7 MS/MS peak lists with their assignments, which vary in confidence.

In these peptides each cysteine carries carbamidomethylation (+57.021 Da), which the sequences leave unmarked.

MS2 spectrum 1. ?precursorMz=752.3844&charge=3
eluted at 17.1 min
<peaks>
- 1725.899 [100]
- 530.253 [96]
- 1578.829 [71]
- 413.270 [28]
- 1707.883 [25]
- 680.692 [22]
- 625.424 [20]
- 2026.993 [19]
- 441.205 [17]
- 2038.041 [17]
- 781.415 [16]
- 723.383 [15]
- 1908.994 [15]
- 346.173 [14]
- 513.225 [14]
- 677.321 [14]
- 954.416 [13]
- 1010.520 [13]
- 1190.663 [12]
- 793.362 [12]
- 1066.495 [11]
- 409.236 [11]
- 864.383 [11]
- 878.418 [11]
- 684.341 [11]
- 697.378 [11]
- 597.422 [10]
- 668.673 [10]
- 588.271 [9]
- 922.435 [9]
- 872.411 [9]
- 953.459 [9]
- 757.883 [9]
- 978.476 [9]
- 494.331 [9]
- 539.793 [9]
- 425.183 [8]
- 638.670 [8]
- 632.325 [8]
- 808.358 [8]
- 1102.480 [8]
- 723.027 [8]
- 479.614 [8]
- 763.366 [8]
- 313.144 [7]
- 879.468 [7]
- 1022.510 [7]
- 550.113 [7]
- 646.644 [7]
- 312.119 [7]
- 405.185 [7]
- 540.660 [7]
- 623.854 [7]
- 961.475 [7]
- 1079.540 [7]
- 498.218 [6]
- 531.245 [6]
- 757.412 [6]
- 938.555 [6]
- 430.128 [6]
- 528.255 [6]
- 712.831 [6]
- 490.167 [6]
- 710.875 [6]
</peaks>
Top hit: VLLSVLGNHQGAGFANFPSQQA (strong, 90%)
Molecular formula: C101H155N29O30
Mass error: -8.0 ppm
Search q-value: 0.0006
Cleavage: one end was not made by the enzyme
Peak annotations:
<peaks>
- 1725.899 [100] b17+
- 530.253 [96] y5+
- 1578.829 [71] b16+
- 413.270 [28] b4+
- 1707.883 [25] b17-H2O+
- 680.692 [22] ?
- 625.424 [20] b6+
- 2026.993 [19] ?
- 441.205 [17] internal-PSQQ
- 2038.041 [17] b20+
- 781.415 [16] b16-NH3++
- 723.383 [15] ?
- 1908.994 [15] ?
- 346.173 [14] y3+
- 513.225 [14] y5-NH3+
- 677.321 [14] y6+
- 954.416 [13] ?
- 1010.520 [13] b20-H2O++
- 1190.663 [12] ?
- 793.362 [12] ?
- 1066.495 [11] y10+
- 409.236 [11] ?
- 864.383 [11] ?
- 878.418 [11] ?
- 684.341 [11] ?
- 697.378 [11] b14++
- 597.422 [10] ?
- 668.673 [10] ?
- 588.271 [9] ?
- 922.435 [9] ?
- 872.411 [9] y17++
- 953.459 [9] ?
- 757.883 [9] ?
- 978.476 [9] ?
- 494.331 [9] b5-H2O+
- 539.793 [9] ?
- 425.183 [8] ?
- 638.670 [8] ?
- 632.325 [8] ?
- 808.358 [8] ?
- 1102.480 [8] ?
- 723.027 [8] ?
- 479.614 [8] ?
- 763.366 [8] ?
- 313.144 [7] ?
- 879.468 [7] ?
- 1022.510 [7] ?
- 550.113 [7] ?
- 646.644 [7] ?
- 312.119 [7] ?
- 405.185 [7] ?
- 540.660 [7] ?
- 623.854 [7] b13++
- 961.475 [7] ?
- 1079.540 [7] ?
- 498.218 [6] ?
- 531.245 [6] ?
- 757.412 [6] ?
- 938.555 [6] ?
- 430.128 [6] ?
- 528.255 [6] ?
- 712.831 [6] ?
- 490.167 [6] ?
- 710.875 [6] ?
</peaks>

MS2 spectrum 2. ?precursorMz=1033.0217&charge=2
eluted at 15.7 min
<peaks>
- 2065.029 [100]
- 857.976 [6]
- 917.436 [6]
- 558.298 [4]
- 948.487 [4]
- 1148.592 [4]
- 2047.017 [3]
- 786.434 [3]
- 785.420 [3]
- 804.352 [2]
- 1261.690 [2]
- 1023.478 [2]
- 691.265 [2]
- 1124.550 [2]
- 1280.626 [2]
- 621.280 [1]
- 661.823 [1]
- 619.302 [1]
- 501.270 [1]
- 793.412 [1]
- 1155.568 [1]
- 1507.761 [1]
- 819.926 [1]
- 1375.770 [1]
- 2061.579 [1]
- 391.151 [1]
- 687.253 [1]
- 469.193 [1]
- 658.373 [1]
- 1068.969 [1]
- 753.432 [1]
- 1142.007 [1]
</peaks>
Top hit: M(+31.99)SAAASPRISRLEPYLDR (weak, 40%) / SLLESSDGKRPCYPRATK (very weak, 10%) / another sequence or form (weak, 50%)
More than one sequence is compatible with the scan.
Peak annotations, assuming the first:
<peaks>
- 2065.029 [100] ?
- 857.976 [6] ?
- 917.436 [6] b9+
- 558.298 [4] ?
- 948.487 [4] ?
- 1148.592 [4] y9+
- 2047.017 [3] ?
- 786.434 [3] ?
- 785.420 [3] ?
- 804.352 [2] b8+
- 1261.690 [2] y10+
- 1023.478 [2] ?
- 691.265 [2] ?
- 1124.550 [2] ?
- 1280.626 [2] ?
- 621.280 [1] ?
- 661.823 [1] ?
- 619.302 [1] ?
- 501.270 [1] ?
- 793.412 [1] ?
- 1155.568 [1] ?
- 1507.761 [1] ?
- 819.926 [1] ?
- 1375.770 [1] ?
- 2061.579 [1] ?
- 391.151 [1] ?
- 687.253 [1] ?
- 469.193 [1] ?
- 658.373 [1] ?
- 1068.969 [1] ?
- 753.432 [1] ?
- 1142.007 [1] ?
</peaks>

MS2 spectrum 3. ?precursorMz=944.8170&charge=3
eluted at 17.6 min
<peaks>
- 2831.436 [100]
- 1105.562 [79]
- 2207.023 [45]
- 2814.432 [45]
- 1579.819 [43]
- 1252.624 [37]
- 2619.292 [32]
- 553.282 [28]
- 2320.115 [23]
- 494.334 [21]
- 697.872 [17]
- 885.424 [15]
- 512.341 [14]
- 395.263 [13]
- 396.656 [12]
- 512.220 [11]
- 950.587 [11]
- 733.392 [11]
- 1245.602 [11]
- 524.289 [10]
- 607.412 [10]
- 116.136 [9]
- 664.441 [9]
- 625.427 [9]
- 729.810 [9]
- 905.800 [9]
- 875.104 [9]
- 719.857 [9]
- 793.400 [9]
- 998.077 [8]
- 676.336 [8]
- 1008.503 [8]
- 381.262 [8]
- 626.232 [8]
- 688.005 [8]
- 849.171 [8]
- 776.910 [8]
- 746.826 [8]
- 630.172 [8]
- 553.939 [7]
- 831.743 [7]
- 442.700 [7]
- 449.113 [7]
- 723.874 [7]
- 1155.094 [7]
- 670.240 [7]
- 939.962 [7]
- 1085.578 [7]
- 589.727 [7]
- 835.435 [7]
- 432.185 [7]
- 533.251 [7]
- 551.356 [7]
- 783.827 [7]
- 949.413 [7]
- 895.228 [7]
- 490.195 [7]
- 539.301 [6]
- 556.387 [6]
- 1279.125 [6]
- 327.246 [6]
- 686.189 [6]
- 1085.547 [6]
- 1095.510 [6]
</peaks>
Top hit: VLLSVLGN(+0.98)HQGAGFANFPSQQAASAFAK as its M+1 isotope (strong, 90%)
Molecular formula: C128H195N35O38
Peak annotations:
<peaks>
- 2831.436 [100] prec+
- 1105.562 [79] y11+
- 2207.023 [45] y22+
- 2814.432 [45] ?
- 1579.819 [43] b16+
- 1252.624 [37] y12+
- 2619.292 [32] y26+
- 553.282 [28] y11++
- 2320.115 [23] y23+
- 494.334 [21] b5-H2O+
- 697.872 [17] b14++
- 885.424 [15] y18++
- 512.341 [14] b5+
- 395.263 [13] b4-H2O+
- 396.656 [12] ?
- 512.220 [11] ?
- 950.587 [11] ?
- 733.392 [11] b15++
- 1245.602 [11] ?
- 524.289 [10] ?
- 607.412 [10] b6-H2O+
- 116.136 [9] ?
- 664.441 [9] b7-H2O+
- 625.427 [9] b6+
- 729.810 [9] ?
- 905.800 [9] ?
- 875.104 [9] ?
- 719.857 [9] ?
- 793.400 [9] ?
- 998.077 [8] ?
- 676.336 [8] ?
- 1008.503 [8] y10+
- 381.262 [8] ?
- 626.232 [8] ?
- 688.005 [8] ?
- 849.171 [8] ?
- 776.910 [8] ?
- 746.826 [8] ?
- 630.172 [8] ?
- 553.939 [7] ?
- 831.743 [7] ?
- 442.700 [7] ?
- 449.113 [7] ?
- 723.874 [7] ?
- 1155.094 [7] b23++
- 670.240 [7] ?
- 939.962 [7] ?
- 1085.578 [7] ?
- 589.727 [7] ?
- 835.435 [7] ?
- 432.185 [7] ?
- 533.251 [7] ?
- 551.356 [7] ?
- 783.827 [7] ?
- 949.413 [7] ?
- 895.228 [7] ?
- 490.195 [7] ?
- 539.301 [6] ?
- 556.387 [6] ?
- 1279.125 [6] ?
- 327.246 [6] ?
- 686.189 [6] ?
- 1085.547 [6] ?
- 1095.510 [6] y22-NH3++
</peaks>

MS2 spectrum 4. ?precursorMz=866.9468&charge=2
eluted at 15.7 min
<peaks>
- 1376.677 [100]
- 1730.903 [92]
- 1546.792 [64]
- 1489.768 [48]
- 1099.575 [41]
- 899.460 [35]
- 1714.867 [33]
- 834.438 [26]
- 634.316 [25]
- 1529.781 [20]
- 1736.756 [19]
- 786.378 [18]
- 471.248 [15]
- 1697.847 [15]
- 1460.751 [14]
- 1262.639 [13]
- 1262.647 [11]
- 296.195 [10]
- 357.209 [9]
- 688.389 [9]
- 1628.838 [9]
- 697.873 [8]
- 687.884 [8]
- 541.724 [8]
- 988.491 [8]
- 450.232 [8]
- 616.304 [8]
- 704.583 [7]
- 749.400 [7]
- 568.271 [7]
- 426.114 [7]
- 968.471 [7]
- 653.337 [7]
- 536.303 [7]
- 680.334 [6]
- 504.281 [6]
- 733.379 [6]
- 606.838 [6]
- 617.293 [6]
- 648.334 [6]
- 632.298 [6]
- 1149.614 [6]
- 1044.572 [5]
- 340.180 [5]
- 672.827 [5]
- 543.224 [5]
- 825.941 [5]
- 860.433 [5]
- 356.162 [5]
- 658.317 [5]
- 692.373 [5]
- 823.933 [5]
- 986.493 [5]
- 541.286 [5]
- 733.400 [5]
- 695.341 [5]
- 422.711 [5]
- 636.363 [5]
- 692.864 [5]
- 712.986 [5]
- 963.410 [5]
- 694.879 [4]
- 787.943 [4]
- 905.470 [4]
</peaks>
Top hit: ANM(+15.99)PDKIISLYNIGPA (strong, 90%) / ANMP(+15.99)DKIISLYNIGPA (very weak, 5%)
The doubt is over which residue is modified.
Molecular formula: C77H125N19O24S
Mass error: -4.3 ppm
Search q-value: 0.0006
Cleavage: one end was not made by the enzyme
Peak annotations, assuming the first:
<peaks>
- 1376.677 [100] b12+
- 1730.903 [92] ?
- 1546.792 [64] b14+
- 1489.768 [48] b13+
- 1099.575 [41] b10+
- 899.460 [35] b8+
- 1714.867 [33] ?
- 834.438 [26] y8+
- 634.316 [25] y6+
- 1529.781 [20] b14-NH3+
- 1736.756 [19] ?
- 786.378 [18] b7+
- 471.248 [15] y5+
- 1697.847 [15] ?
- 1460.751 [14] ?
- 1262.639 [13] ?
- 1262.647 [11] b11+
- 296.195 [10] ?
- 357.209 [9] y4+
- 688.389 [9] ?
- 1628.838 [9] ?
- 697.873 [8] ?
- 687.884 [8] ?
- 541.724 [8] ?
- 988.491 [8] ?
- 450.232 [8] b8++
- 616.304 [8] ?
- 704.583 [7] ?
- 749.400 [7] ?
- 568.271 [7] ?
- 426.114 [7] ?
- 968.471 [7] b9-H2O+
- 653.337 [7] ?
- 536.303 [7] ?
- 680.334 [6] b12-NH3++
- 504.281 [6] internal-LYNI
- 733.379 [6] ?
- 606.838 [6] ?
- 617.293 [6] y6-NH3+
- 648.334 [6] ?
- 632.298 [6] ?
- 1149.614 [6] ?
- 1044.572 [5] ?
- 340.180 [5] ?
- 672.827 [5] ?
- 543.224 [5] ?
- 825.941 [5] ?
- 860.433 [5] ?
- 356.162 [5] ?
- 658.317 [5] ?
- 692.373 [5] y13-NH3++
- 823.933 [5] ?
- 986.493 [5] b9+
- 541.286 [5] b10-H2O++
- 733.400 [5] ?
- 695.341 [5] ?
- 422.711 [5] ?
- 636.363 [5] ?
- 692.864 [5] ?
- 712.986 [5] ?
- 963.410 [5] ?
- 694.879 [4] ?
- 787.943 [4] ?
- 905.470 [4] ?
</peaks>

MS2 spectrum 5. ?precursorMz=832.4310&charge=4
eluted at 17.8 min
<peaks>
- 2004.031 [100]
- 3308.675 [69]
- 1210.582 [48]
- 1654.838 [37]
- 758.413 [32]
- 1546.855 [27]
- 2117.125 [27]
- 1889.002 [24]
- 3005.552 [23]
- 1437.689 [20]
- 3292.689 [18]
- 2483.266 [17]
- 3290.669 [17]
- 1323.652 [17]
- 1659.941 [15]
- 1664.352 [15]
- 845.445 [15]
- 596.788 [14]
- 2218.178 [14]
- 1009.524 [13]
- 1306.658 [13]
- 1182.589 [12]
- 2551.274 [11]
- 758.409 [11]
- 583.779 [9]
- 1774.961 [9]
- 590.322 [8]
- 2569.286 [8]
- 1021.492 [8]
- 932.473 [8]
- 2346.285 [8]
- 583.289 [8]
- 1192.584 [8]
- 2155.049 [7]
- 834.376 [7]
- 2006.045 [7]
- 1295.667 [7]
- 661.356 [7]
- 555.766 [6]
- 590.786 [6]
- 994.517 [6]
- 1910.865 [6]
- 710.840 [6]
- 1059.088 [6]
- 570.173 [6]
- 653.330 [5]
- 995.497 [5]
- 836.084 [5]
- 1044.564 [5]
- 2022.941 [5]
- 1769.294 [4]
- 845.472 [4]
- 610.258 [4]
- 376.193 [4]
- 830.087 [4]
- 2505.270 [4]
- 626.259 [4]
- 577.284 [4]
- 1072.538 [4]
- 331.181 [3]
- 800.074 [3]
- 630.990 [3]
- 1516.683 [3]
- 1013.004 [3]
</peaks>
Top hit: IITHPNFN(+0.98)GNTLDNDIM(+15.99)LIKLSSPATLNSR (moderate, 70%) / IITHPN(+0.98)FNGNTLDNDIM(+15.99)LIKLSSPATLNSR (very weak, 10%) / another sequence or form (very weak, 20%)
The doubt is over which residue is modified.
Protein match: Trypsin (P00761)
Protein's organism: Sus scrofa
Peak annotations, assuming the first:
<peaks>
- 2004.031 [100] y18+
- 3308.675 [69] ?
- 1210.582 [48] b11+
- 1654.838 [37] ?
- 758.413 [32] y7+
- 1546.855 [27] y14+
- 2117.125 [27] y19+
- 1889.002 [24] y17+
- 3005.552 [23] ?
- 1437.689 [20] ?
- 3292.689 [18] ?
- 2483.266 [17] ?
- 3290.669 [17] ?
- 1323.652 [17] b12+
- 1659.941 [15] y15+
- 1664.352 [15] ?
- 845.445 [15] y8+
- 596.788 [14] b11-H2O++
- 2218.178 [14] y20+
- 1009.524 [13] ?
- 1306.658 [13] b12-NH3+
- 1182.589 [12] a11+
- 2551.274 [11] b23-H2O+
- 758.409 [11] ?
- 583.779 [9] ?
- 1774.961 [9] y16+
- 590.322 [8] y5+
- 2569.286 [8] b23+
- 1021.492 [8] ?
- 932.473 [8] y9+
- 2346.285 [8] ?
- 583.289 [8] ?
- 1192.584 [8] b11-H2O+
- 2155.049 [7] ?
- 834.376 [7] b15++
- 2006.045 [7] ?
- 1295.667 [7] a12+
- 661.356 [7] y6+
- 555.766 [6] ?
- 590.786 [6] ?
- 994.517 [6] ?
- 1910.865 [6] b17-NH3+
- 710.840 [6] b13-H2O++
- 1059.088 [6] ?
- 570.173 [6] ?
- 653.330 [5] b12-H2O++
- 995.497 [5] b9+
- 836.084 [5] ?
- 1044.564 [5] ?
- 2022.941 [5] b18-H2O+
- 1769.294 [4] ?
- 845.472 [4] ?
- 610.258 [4] ?
- 376.193 [4] y3+
- 830.087 [4] ?
- 2505.270 [4] ?
- 626.259 [4] ?
- 577.284 [4] ?
- 1072.538 [4] ?
- 331.181 [3] y6++
- 800.074 [3] ?
- 630.990 [3] ?
- 1516.683 [3] ?
- 1013.004 [3] ?
</peaks>

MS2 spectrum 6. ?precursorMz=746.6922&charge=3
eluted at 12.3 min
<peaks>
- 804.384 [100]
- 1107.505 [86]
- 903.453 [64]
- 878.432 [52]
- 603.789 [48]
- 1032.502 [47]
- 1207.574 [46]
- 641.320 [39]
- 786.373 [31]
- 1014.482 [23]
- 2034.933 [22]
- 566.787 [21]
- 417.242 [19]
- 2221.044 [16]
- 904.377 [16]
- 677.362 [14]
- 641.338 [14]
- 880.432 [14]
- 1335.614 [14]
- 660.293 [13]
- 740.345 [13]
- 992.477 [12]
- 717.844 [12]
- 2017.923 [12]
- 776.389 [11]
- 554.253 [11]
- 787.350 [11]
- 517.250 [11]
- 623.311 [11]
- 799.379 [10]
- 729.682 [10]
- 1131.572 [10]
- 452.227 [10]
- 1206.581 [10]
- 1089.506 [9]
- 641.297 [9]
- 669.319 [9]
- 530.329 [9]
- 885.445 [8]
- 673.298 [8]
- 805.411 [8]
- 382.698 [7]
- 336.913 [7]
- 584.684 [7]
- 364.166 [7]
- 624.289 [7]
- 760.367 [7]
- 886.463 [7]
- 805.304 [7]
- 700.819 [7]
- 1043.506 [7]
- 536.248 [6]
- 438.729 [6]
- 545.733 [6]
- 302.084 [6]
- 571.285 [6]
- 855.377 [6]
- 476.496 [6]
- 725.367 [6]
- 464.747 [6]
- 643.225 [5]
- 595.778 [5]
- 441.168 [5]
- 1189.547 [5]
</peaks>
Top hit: QGPTSVAYVEVN(+0.98)NNSM(+15.99)LNVGK (very strong, 98%)
Molecular formula: C94H152N26O35S
Mass error: -3.9 ppm
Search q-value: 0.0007
Peak annotations:
<peaks>
- 804.384 [100] b8+
- 1107.505 [86] y10+
- 903.453 [64] b9+
- 878.432 [52] y8+
- 603.789 [48] y11++
- 1032.502 [47] b10+
- 1207.574 [46] ?
- 641.320 [39] b7+
- 786.373 [31] b8-H2O+
- 1014.482 [23] b10-H2O+
- 2034.933 [22] b19+
- 566.787 [21] ?
- 417.242 [19] y4+
- 2221.044 [16] ?
- 904.377 [16] ?
- 677.362 [14] y6+
- 641.338 [14] ?
- 880.432 [14] ?
- 1335.614 [14] y12+
- 660.293 [13] ?
- 740.345 [13] ?
- 992.477 [12] y9+
- 717.844 [12] y13++
- 2017.923 [12] b19-NH3+
- 776.389 [11] a8+
- 554.253 [11] y10++
- 787.350 [11] b8-NH3+
- 517.250 [11] ?
- 623.311 [11] b7-H2O+
- 799.379 [10] y14++
- 729.682 [10] ?
- 1131.572 [10] b11+
- 452.227 [10] ?
- 1206.581 [10] y11+
- 1089.506 [9] y10-H2O+
- 641.297 [9] ?
- 669.319 [9] ?
- 530.329 [9] y5+
- 885.445 [8] b9-H2O+
- 673.298 [8] ?
- 805.411 [8] ?
- 382.698 [7] y7++
- 336.913 [7] ?
- 584.684 [7] ?
- 364.166 [7] ?
- 624.289 [7] b7-NH3+
- 760.367 [7] ?
- 886.463 [7] ?
- 805.304 [7] ?
- 700.819 [7] ?
- 1043.506 [7] y10-CH4SO+
- 536.248 [6] ?
- 438.729 [6] ?
- 545.733 [6] ?
- 302.084 [6] ?
- 571.285 [6] ?
- 855.377 [6] ?
- 476.496 [6] ?
- 725.367 [6] ?
- 464.747 [6] ?
- 643.225 [5] ?
- 595.778 [5] ?
- 441.168 [5] ?
- 1189.547 [5] y11-NH3+
</peaks>

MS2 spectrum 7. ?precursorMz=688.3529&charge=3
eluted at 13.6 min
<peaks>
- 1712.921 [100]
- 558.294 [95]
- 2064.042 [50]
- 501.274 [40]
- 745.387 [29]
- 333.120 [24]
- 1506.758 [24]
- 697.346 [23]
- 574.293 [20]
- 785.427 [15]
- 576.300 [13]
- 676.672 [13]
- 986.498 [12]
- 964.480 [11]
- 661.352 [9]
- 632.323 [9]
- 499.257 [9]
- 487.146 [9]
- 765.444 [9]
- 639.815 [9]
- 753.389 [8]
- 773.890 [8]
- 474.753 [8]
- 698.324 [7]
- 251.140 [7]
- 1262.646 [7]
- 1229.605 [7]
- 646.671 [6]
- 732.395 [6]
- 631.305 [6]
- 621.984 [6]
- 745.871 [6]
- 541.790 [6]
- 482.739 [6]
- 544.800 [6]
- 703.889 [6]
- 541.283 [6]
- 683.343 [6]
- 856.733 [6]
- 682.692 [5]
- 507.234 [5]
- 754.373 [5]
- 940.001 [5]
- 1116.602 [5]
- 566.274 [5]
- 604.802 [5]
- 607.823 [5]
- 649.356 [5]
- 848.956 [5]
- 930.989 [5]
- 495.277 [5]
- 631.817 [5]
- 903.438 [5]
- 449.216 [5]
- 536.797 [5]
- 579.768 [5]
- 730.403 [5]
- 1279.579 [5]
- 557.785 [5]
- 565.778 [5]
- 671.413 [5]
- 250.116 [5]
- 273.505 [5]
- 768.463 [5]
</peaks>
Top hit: not identified

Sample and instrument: Proteolysis was carried out with trypsin. Mass spectrometer timsTOF Pro, fragmentation CID.